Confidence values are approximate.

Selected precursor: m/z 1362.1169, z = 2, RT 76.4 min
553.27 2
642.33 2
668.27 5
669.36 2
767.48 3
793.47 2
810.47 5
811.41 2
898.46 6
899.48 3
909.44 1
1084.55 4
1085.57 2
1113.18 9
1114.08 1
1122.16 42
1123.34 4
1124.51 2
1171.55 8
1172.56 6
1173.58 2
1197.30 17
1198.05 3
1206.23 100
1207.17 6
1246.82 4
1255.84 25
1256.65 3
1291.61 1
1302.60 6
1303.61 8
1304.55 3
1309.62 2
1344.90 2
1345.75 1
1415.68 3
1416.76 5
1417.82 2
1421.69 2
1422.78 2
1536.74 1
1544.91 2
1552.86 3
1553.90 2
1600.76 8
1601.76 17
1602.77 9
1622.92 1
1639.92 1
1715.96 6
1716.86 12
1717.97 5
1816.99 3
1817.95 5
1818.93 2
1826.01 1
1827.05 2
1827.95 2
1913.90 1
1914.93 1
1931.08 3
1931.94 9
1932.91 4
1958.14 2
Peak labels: y4 (553.27), y5 (668.27), y5+i (669.36), y6 (767.48), b8 (793.47), y7 (898.46), y7+i (899.48), y8 (1084.55), y8+i (1085.57), y9 (1171.55), y9+i (1172.56), b13-NH3 (1291.61), y10 (1302.60), y23-H2O(2+) (1303.61), y11 (1415.68), b14 (1421.69), b14+i (1422.78), b15 (1552.86), b15+i (1553.90), y13 (1600.76)
ID: VDVPAPDVNTN(+0.98)GQIMSWMVDEYNK
Posterior probability: 95%
Modified residues: deamidation on N11 | Chemical formula: C118H179N29O41S2 | Calculated mass: 2722.2255 Da | Share of listed intensity explained: 19% | Residues the ladder does not order: V1-V8, N9-N11, G12-Q13, E21-K24

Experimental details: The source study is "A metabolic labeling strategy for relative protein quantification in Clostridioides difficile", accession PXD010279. The sample is from Clostridioides difficile 630. Cytosolic protein from sonicated cells, 14N sample mixed 1:1 with 15N heavy standard, SDS-PAGE with 10 gel slices, in-gel trypsin digestion, iRT peptides; nanoLC C18 80 min gradient, LTQ Orbitrap Velos Pro, top-20 DDA. Sample details: strain: 630Δerm; material: cells; extract: cytosolic protein fraction; medium: brain heart infusion (BHI) complex medium; time: late exponential phase; internal standard: 15N-labelled cells grown on 15N-CDCM. Protease used: trypsin. Fragmentation by CID; spectra measured on LTQ Orbitrap Velos. Fragment m/z values are accurate only to about 0.5.